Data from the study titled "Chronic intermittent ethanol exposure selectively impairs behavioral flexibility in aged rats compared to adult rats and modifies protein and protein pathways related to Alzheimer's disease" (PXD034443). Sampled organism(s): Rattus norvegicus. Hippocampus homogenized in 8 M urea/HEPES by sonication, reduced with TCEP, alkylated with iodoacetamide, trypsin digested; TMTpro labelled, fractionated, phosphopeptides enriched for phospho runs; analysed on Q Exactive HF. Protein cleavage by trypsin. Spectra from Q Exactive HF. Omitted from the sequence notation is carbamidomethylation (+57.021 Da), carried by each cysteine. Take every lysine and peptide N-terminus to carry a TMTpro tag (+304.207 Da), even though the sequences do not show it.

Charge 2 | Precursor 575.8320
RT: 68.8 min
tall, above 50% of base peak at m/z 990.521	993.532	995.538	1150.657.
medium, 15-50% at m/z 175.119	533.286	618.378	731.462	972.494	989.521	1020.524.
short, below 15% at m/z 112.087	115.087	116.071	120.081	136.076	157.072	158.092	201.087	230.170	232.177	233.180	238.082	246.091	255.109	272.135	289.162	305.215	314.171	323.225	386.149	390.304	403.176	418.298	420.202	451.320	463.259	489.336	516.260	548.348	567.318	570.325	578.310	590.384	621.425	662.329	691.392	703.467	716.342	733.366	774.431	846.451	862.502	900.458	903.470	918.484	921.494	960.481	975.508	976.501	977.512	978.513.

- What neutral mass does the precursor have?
  It is 1149.649 Da, since (m/z − 1.00728) × 2 gives that value.

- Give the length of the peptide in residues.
  Residue count: 7.

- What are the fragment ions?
  1150.66,parent
618.38,b3
175.12,y1
731.46,b4
533.29,y4
733.37,y6
272.14,y2-NH3
418.30,b1
489.34,b2
862.50,b5
305.22,whole tag
403.18,y3-NH3
158.09,y1-NH3
390.30,a1
703.47,a4
314.17,internal AEI
112.09,imm(R-NH3)
289.16,y2
420.20,y3
662.33,y5
567.32,parent-NH3(2+)
590.38,a3
516.26,y4-NH3
716.34,y6-NH3

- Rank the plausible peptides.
  LAEIMNR
Confidence: confident, 99%

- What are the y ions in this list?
  y1, y2, y3, y4, y5 and y6.

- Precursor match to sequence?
  Theoretical m/z 575.8323; mass error -0.5 ppm.